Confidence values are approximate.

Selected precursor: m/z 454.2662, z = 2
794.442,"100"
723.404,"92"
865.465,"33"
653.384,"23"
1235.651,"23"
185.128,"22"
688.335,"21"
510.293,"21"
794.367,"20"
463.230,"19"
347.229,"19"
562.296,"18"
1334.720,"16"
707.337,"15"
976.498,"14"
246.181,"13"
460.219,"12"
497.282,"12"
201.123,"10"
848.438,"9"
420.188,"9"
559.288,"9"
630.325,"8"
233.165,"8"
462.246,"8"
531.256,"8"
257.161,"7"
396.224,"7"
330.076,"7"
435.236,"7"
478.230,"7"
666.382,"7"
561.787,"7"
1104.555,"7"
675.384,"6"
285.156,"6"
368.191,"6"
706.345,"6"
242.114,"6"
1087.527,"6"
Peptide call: IAGGVYTVK 0.99
Modified residues: none; Matched intensity: 44%; Bonds covered: 6 of 8; Neutral mass: 906.518 Da
Explained peaks:
794.442,"100" [y(8)]
723.404,"92" [y(7)]
865.465,"33" [unassigned]
653.384,"23" [unassigned]
1235.651,"23" [unassigned]
185.128,"22" [b(2)]
688.335,"21" [unassigned]
510.293,"21" [y(4)]
794.367,"20" [unassigned]
463.230,"19" [unassigned]
347.229,"19" [y(3)]
562.296,"18" [unassigned]
1334.720,"16" [unassigned]
707.337,"15" [unassigned]
976.498,"14" [unassigned]
246.181,"13" [y(2)]
460.219,"12" [unassigned]
497.282,"12" [unassigned]
201.123,"10" [int(TV)]
848.438,"9" [unassigned]
420.188,"9" [unassigned]
559.288,"9" [unassigned]
630.325,"8" [unassigned]
233.165,"8" [unassigned]
462.246,"8" [unassigned]
531.256,"8" [unassigned]
257.161,"7" [unassigned]
396.224,"7" [unassigned]
330.076,"7" [unassigned]
435.236,"7" [unassigned]
478.230,"7" [unassigned]
666.382,"7" [y(6)]
561.787,"7" [unassigned]
1104.555,"7" [unassigned]
675.384,"6" [unassigned]
285.156,"6" [int(AGGV)]
368.191,"6" [unassigned]
706.345,"6" [unassigned]
242.114,"6" [unassigned]
1087.527,"6" [unassigned]

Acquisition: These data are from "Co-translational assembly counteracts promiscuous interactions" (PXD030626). Organism(s): Saccharomyces cerevisiae. The sample: material: affinity pull-down eluate. Peptides were produced with trypsin as the protease. Acquisition was done on Orbitrap Fusion Lumos. The software merged each recognised isotope cluster into one peak at charge 1.